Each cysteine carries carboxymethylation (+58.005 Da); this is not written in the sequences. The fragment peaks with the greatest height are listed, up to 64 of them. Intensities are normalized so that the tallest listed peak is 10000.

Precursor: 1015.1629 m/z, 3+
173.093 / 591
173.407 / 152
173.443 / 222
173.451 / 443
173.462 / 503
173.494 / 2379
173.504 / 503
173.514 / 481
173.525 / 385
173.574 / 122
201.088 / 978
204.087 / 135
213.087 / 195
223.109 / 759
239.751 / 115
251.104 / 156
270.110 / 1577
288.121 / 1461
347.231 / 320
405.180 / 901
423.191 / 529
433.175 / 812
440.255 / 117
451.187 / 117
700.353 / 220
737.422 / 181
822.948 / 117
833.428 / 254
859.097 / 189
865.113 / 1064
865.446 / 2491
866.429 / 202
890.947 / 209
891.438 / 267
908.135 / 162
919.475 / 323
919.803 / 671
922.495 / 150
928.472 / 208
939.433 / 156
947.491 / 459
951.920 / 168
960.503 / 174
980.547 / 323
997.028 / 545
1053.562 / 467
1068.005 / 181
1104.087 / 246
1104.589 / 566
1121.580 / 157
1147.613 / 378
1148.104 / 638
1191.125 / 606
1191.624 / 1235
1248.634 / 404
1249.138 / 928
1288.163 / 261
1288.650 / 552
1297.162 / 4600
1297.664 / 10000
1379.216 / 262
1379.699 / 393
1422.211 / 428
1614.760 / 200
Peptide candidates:
1. AESYPDSSTLVIDVAERDDSGVYNISLK, probability 0.99
Mods: none
Mass error: -0.0 ppm
Explained intensity: 65%
Cleavages seen: 15 of 27
Neutral mass: 3042.467 Da
Order not shown by the fragments: A1-E2, V14-D19, S20-V22, Y23-I25, S26-K28
Peak assignments: 173.093 = a2+, 201.088 = b2+, 270.110 = b3-H2O+, 288.121 = b3+, 347.231 = y3+, 423.191 = a4+, 433.175 = b4-H2O+, 451.187 = b4+, 737.422 = y6+, 833.428 = y15++, 890.947 = y16++, 947.491 = y17++, 980.547 = y9+, 997.028 = y18++, 1053.562 = y19++, 1104.087 = y20++, 1104.589 = y20++ iso1, 1147.613 = y21++, 1191.125 = y22++, 1191.624 = y22++ iso1, 1248.634 = y23++, 1249.138 = y23++ iso1, 1288.163 = y24-H2O++, 1288.650 = y24-NH3++, 1297.162 = y24++, 1297.664 = y24++ iso1, 1422.211 = y26++

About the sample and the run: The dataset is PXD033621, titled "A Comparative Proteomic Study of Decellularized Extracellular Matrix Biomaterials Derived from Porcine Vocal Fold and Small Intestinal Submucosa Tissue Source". Taxonomy: Sus scrofa. Recorded for this sample: material: vocal fold; treatment: decellularized. The digesting enzyme was trypsin. Run on Orbitrap Fusion.